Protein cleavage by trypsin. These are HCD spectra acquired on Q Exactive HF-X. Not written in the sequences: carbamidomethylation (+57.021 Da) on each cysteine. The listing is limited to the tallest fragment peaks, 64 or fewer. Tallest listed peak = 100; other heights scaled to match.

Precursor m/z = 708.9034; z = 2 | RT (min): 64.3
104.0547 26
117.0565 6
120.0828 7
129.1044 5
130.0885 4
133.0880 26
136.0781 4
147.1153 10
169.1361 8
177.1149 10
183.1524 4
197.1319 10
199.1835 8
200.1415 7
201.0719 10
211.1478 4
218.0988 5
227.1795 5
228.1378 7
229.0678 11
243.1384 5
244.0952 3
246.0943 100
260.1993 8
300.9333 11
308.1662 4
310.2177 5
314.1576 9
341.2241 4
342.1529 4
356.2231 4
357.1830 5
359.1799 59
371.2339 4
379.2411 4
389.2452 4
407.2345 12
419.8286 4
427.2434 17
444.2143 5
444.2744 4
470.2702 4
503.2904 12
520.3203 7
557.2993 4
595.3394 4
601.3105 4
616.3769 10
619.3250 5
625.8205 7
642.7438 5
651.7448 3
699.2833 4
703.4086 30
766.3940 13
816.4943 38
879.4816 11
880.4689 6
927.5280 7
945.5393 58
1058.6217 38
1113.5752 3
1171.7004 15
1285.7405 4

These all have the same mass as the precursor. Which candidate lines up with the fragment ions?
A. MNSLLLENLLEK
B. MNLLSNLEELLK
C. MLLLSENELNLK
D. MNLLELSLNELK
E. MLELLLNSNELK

D: MNLLELSLNELK.

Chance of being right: 0.99
Annotated peaks: b2+ (246.0943) | b3+ (359.1799) | y8+ (945.5393) | y7+ (816.4943) | y9+ (1058.6217) | y6+ (703.4086) | imm(M) (104.0547) | y10+ (1171.7004) | y4+ (503.2904) | b2-NH3+ (229.0678) | y5+ (616.3769) | y1+ (147.1153) | y2+ (260.1993) | internal-LL-CO (199.1835) | y8-H2O+ (927.5280) | internal-NL (228.1378) | internal-NL-CO (200.1415) | internal-LL (227.1795) | y1-H2O+ (129.1044) | a2+ (218.0988) | internal-LNE (357.1830) | internal-SLNE (444.2143) | internal-LE (243.1384) | b3-NH3+ (342.1529) | y1-NH3+ (130.0885) | b5+ (601.3105) | y3+ (389.2452) | internal-NLL (341.2241) | y3-H2O+ (371.2339) | internal-LLE (356.2231) | internal-NLLE (470.2702) | internal-NE (244.0952)